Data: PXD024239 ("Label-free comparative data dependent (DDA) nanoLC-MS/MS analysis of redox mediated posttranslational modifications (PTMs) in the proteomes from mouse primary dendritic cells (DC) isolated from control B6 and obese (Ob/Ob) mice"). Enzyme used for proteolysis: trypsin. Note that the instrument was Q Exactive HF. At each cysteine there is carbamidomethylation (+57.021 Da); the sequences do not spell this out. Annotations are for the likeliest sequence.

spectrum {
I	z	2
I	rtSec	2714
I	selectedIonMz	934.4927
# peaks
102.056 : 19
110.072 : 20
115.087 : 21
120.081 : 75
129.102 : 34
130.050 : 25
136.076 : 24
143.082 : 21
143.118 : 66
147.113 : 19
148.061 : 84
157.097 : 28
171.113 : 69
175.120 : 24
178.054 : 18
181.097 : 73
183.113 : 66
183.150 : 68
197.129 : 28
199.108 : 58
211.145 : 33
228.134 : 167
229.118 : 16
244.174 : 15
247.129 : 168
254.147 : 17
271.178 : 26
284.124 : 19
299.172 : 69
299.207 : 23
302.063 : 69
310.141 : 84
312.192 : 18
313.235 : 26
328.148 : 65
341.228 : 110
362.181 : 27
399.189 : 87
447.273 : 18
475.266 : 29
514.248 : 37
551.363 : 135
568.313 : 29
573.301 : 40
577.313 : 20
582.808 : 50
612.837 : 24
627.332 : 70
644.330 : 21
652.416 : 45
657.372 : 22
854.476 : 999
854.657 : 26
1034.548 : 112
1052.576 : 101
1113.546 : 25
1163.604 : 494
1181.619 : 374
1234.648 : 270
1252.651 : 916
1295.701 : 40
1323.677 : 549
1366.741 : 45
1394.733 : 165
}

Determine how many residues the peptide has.
19 residues.

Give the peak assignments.
b8 = 854.48, b12 = 1252.65, b11-H2O = 1163.60, b11 = 1181.62, b12-H2O = 1234.65, y2 = 247.13, int(AVG) = 228.13, b14 = 1394.73, b5 = 551.36, b3 = 341.23, b10 = 1052.58, int(PTEA) = 399.19, y1 = 148.06, int(PTE-H2O) = 310.14, int(PT-H2O) = 181.10, int(AAVG) = 299.17, int(AV) = 171.11, int(PI-CO) = 183.15, int(AV-CO) = 143.12, int(PTE) = 328.15, int(PT) = 199.11, a14 = 1366.74, b6 = 652.42, int(PITSD) = 514.25, int(VG-CO) = 129.10, int(PI) = 211.15, int(VG) = 157.10, a3 = 313.24, y1-H2O = 130.05, int(AA-CO) = 115.09, int(AA) = 143.08, imm E = 102.06, int(PIT) = 312.19, y2-H2O = 229.12

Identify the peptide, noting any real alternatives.
RLAPITSDPTEAAAVGAVE, probability 99%

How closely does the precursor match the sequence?
Theory gives m/z 934.4916; the error is then +1.1 ppm.

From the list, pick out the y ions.
y1 and y2.